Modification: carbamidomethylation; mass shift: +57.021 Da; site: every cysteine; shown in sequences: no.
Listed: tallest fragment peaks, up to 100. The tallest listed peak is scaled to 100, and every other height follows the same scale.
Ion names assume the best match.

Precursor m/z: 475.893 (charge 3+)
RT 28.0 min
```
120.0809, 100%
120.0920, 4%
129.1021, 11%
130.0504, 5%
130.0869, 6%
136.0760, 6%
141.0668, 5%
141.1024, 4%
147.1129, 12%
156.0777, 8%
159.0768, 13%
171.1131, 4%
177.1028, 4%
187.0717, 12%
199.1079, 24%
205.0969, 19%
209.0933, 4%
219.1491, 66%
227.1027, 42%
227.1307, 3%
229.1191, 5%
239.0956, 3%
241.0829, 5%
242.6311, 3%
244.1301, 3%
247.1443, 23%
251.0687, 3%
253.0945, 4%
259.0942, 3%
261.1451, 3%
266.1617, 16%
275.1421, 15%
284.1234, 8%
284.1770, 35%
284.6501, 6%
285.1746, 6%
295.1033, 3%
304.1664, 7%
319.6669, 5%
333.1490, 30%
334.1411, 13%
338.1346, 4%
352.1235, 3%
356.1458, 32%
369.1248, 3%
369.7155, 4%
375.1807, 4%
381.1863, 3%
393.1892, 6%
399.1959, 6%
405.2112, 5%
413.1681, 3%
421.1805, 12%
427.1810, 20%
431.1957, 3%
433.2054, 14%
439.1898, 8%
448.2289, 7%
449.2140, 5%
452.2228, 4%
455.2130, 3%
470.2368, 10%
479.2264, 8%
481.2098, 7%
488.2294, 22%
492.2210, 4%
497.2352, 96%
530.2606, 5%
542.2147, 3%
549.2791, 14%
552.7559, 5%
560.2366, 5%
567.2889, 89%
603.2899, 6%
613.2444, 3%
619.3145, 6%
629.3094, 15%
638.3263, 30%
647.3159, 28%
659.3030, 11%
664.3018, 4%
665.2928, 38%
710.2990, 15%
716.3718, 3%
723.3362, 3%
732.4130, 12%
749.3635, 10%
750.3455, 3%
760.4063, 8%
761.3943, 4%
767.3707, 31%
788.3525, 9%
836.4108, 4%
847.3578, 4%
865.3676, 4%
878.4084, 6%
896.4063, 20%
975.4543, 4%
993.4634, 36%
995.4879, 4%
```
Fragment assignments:
147.1129  y1
399.1959  y3
470.2368  y4
567.2889  y5
638.3263  y6
319.6669  y6++
767.3707  y7
896.4063  y8
993.4634  y9
497.2352  y9++
247.1443  b2
304.1664  b3
433.2054  b4
530.2606  b5
659.3030  b6
788.3525  b7
129.1021  y1-H2O
130.0869  y1-NH3
266.1617  y2-H2O
381.1863  y3-H2O
452.2228  y4-H2O
549.2791  y5-H2O
275.1421  y5-H2O++
749.3635  y7-H2O
750.3455  y7-NH3
375.1807  y7-H2O++
878.4084  y8-H2O
975.4543  y9-H2O
488.2294  y9-H2O++
552.7559  y10-H2O++
219.1491  a2
405.2112  a4
159.0768  GE-CO internal
177.1028  FG-CO internal
187.0717  GE internal
199.1079  EP-CO internal
205.0969  FG internal
209.0933  EP-H2O internal
227.1027  EP internal
241.0829  EE-H2O internal
253.0945  DH internal
259.0942  EE internal
284.1234  GEP internal
334.1411  FGE internal
338.1346  EPE-H2O internal
356.1458  EPE internal
413.1681  GEPE internal
421.1805  PADH internal
427.1810  PEEA internal
431.1957  FGEP internal
120.0809  immonium F
Proposed sequence: VFGEPEEAPADHK
Estimated probability: 99%
Modified residues: none; Chemical formula: C63H92N16O22; Calculated mass: 1424.6572 Da; Matched intensity: 72%; Bonds covered: 10 of 12; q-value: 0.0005; Protein: D-xylose reductase [NAD(P)H] (AO090023000264, Q2UHY1); Protein positions: 317-329; Taxon: Aspergillus oryzae; Observed mass: 1424.657 Da

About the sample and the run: The study covers Lathyrus oleraceus and Aspergillus oryzae RIB40. Conditions of this sample: material: aqueous extract of colonized pea; time: 7 days; medium: whole yellow pea (solid-state fermentation). Proteins were digested with trypsin. Instrument: Orbitrap Exploris 480.